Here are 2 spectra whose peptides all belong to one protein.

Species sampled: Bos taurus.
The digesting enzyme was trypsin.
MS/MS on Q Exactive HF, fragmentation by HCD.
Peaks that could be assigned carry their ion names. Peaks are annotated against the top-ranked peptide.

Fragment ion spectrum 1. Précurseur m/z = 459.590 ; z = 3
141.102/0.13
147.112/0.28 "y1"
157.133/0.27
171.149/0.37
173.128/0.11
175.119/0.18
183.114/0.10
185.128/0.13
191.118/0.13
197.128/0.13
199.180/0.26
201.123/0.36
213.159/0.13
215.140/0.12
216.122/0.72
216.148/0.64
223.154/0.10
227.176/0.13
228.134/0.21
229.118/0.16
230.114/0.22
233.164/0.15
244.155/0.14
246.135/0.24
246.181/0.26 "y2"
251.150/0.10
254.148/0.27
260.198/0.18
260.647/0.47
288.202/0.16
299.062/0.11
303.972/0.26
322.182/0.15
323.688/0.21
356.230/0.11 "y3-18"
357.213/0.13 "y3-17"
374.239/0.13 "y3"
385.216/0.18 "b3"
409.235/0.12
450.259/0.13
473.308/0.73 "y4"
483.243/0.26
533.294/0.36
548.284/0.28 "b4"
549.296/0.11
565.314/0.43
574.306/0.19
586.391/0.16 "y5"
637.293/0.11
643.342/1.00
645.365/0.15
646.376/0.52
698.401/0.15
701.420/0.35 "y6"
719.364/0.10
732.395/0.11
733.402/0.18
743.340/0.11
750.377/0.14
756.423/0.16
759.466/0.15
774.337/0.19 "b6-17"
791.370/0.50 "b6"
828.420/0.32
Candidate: LRDYQDLVQVK, probability 0.99

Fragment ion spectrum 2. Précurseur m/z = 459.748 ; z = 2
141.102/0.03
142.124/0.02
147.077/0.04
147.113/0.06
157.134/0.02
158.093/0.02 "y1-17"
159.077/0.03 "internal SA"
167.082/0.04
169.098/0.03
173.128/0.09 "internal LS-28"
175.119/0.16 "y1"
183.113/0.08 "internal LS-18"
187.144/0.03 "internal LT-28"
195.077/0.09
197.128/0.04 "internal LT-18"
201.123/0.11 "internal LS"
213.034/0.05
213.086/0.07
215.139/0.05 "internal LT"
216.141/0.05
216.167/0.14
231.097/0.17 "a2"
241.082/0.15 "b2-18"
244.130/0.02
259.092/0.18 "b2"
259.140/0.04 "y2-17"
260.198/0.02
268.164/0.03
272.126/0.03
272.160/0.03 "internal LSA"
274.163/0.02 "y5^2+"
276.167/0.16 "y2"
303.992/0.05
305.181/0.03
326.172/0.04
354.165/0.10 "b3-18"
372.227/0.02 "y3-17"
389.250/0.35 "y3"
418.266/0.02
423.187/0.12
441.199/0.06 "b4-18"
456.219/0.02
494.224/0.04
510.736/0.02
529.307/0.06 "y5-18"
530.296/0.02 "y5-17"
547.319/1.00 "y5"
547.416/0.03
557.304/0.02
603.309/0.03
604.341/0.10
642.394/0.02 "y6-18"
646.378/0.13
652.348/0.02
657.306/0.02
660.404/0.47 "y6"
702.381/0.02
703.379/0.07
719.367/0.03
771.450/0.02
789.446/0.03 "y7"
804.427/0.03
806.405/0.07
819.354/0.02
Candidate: EELSALTR, probability 0.99

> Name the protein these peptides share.
Synemin (SYNM, E1BIS6).